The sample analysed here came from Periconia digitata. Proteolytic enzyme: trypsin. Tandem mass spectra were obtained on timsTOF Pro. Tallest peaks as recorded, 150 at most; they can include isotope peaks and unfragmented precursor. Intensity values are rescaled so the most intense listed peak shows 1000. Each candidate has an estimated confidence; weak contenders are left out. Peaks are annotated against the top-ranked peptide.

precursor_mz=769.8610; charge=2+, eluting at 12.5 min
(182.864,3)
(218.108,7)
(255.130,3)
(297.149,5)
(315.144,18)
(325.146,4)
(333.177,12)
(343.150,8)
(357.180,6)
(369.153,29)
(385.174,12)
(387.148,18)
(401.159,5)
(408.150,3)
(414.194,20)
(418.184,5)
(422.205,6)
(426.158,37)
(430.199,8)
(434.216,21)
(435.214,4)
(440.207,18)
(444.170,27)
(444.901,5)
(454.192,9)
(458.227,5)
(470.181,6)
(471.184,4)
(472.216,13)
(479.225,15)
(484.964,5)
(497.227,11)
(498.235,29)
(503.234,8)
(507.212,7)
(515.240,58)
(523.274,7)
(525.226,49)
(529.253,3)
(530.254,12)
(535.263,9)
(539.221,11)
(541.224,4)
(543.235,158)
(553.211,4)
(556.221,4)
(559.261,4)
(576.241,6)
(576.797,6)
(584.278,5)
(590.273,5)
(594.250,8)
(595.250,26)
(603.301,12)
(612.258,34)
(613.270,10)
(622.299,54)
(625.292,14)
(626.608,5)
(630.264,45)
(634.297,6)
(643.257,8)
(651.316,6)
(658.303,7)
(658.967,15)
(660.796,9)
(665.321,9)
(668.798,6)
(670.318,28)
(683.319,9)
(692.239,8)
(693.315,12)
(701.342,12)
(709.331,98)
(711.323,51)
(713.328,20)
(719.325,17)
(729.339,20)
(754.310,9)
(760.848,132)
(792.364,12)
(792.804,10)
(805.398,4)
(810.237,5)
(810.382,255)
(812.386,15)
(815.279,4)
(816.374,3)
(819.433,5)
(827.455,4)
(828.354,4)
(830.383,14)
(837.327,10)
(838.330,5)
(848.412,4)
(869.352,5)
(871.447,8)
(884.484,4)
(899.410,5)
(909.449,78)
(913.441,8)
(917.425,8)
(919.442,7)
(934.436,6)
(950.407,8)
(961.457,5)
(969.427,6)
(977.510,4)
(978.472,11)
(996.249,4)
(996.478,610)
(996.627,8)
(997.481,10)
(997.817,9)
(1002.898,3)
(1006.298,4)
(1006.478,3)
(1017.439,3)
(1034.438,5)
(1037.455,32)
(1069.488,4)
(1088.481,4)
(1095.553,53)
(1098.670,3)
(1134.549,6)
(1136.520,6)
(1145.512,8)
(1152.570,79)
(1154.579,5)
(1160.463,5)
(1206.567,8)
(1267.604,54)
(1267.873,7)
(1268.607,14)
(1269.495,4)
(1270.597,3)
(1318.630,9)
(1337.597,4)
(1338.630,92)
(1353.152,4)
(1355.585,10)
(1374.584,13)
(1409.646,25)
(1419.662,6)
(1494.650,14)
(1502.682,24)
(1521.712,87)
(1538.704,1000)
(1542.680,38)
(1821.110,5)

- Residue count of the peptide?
  16 residues long.

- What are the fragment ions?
    333.177 y3
  387.148 b4
  426.158 b5-H2O
  434.216 y4
  444.170 b5
  515.240 a6
  525.226 b6-H2O
  535.263 y5
  543.235 b6
  576.797 y12++
  612.258 b7-H2O
  622.299 y6
  625.292 y13-H2O++
  630.264 b7
  634.297 y13++
  701.342 a8
  709.331 y7
  711.323 b8-H2O
  729.339 b8
  760.848 prec-H2O++
  792.364 y8-H2O
  810.382 y8
  812.386 b9-H2O
  830.383 b9
  899.410 b10-H2O
  909.449 y9
  917.425 b10
  978.472 y10-H2O
  996.478 y10
  997.481 y10 isotope
  1095.553 y11
  1134.549 y12-H2O
  1152.570 y12
  1267.604 y13
  1268.607 y13 isotope
  1338.630 y14
  1374.584 b15-H2O
  1409.646 y15
  1538.704 prec

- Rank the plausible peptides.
  1. EAADGVSVTSSTTGEK (very strong)

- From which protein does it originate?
  Metallo-beta-lactamase domain-containing protein (PDIGIT_LOCUS13647, A0A9W4UQI5), residues 306 to 321.

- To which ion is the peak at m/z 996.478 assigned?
  m/z 996.478 represents y10, namely the last 10 residues (SVTSSTTGEK), charge 1+.